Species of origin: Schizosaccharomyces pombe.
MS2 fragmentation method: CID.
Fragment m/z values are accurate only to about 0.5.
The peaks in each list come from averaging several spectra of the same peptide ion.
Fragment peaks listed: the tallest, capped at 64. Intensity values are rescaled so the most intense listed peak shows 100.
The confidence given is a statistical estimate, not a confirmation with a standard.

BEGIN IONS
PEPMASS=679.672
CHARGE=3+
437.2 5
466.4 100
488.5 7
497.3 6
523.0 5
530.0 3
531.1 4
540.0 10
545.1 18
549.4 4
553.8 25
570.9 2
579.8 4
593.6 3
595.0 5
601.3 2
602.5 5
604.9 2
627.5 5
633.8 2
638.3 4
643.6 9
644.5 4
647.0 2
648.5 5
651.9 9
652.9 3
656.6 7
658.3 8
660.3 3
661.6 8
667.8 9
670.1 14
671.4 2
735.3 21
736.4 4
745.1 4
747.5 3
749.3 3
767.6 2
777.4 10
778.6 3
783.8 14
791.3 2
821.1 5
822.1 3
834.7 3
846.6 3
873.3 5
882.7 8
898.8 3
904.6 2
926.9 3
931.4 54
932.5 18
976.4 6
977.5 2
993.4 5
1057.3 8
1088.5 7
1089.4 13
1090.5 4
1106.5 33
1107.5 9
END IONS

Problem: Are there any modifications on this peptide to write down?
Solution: Yes, this peptide carries carbamidomethylation on C6.

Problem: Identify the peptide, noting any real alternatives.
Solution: QLGYHC[+57.0215]SFIPVGEFQVR
Confidence: 0.99

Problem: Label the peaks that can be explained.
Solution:
- 466.4: y8(2+)
- 545.1: b9-18(2+) or b9-17(2+)
- 549.4: y4
- 553.8: b9(2+)
- 651.9: b11(2+)
- 660.3: y5-18
- 735.3: y6
- 736.4: y6 M+1
- 882.7: b15(2+)
- 931.4: y8
- 932.5: y8 M+1
- 993.4: b8
- 1089.4: b9-17
- 1090.5: b9-17 M+1
- 1106.5: b9
- 1107.5: b9 M+1

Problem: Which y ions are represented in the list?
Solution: y4, y6 and y8.

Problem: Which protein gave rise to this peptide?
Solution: Large ribosomal subunit protein uL4m (yml6, O74801), residues 186 to 202.